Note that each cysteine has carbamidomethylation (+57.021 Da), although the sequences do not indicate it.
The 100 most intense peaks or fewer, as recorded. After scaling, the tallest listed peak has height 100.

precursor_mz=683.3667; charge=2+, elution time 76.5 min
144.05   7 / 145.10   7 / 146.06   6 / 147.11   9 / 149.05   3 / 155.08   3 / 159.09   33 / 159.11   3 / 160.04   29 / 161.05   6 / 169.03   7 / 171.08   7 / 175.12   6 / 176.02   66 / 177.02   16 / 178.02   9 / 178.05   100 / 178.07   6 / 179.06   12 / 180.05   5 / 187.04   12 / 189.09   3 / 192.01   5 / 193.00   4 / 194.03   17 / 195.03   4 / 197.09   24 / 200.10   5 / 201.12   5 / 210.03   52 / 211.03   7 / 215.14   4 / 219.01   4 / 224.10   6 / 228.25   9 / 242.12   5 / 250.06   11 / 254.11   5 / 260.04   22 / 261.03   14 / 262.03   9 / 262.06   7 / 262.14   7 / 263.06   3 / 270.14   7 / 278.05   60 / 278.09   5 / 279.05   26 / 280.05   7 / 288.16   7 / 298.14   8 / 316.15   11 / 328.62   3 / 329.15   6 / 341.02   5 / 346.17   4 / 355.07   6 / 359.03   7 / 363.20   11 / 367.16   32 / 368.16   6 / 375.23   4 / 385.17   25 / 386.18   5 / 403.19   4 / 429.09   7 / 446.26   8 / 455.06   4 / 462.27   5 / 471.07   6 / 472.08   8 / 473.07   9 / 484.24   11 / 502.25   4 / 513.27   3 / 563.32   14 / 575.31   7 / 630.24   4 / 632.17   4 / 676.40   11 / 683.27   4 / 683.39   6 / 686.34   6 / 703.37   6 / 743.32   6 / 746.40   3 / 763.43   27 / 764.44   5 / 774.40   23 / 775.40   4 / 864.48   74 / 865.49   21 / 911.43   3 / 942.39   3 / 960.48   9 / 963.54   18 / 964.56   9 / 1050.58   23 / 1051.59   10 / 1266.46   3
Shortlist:
#1 (ac)-TATSVTSLTVSTR (99%)
Mods: acetylation on the N-terminus
Elemental formula: C56H100N16O23
Monoisotopic mass: 1364.7147 Da
Order not shown by the fragments: T1-T3, S11-T12
Peak labels: 175.12 is y1; 197.09 is b2-H2O; 288.16 is a3; 298.14 is b3-H2O; 316.15 is b3; 346.17 is y3-NH3; 363.20 is y3; 385.17 is b4-H2O; 386.18 is b4-H2O 13C; 403.19 is b4; 462.27 is y4; 484.24 is b5-H2O; 502.25 is b5; 563.32 is y5; 676.40 is y6; 763.43 is y7; 764.44 is y7 13C; 864.48 is y8; 865.49 is y8 13C; 1050.58 is y10; 1051.59 is y10 13C

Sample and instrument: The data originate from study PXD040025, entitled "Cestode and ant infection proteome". Biological source: Temnothorax nylanderi. Haemolymph in ammonium bicarbonate, reduced (DTT), alkylated (iodoacetamide), LysC/trypsin digested, C18 StageTip; nanoLC 50 cm C18, 90 min gradient, Orbitrap Exploris 480 Top20 DDA with HCD. Proteins were cut into peptides with trypsin. Acquired with HCD fragmentation.